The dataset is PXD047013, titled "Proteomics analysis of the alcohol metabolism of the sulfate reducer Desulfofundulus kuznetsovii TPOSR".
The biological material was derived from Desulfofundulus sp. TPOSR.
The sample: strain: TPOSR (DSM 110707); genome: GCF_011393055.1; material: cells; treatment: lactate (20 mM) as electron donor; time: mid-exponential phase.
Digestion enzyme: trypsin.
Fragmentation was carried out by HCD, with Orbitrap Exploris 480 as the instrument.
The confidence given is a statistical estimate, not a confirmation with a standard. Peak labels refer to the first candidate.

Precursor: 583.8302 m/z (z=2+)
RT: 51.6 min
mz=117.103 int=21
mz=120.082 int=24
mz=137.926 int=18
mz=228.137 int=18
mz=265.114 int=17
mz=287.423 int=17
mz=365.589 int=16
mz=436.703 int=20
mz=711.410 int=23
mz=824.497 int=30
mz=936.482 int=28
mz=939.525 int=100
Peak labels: 711.410: y7; 939.525: y9 +LD; 228.137: b3 +AVG
Interpretation: AVGLDTAGHVVK
Conf.: tentative
Observed mass: 1165.646 Da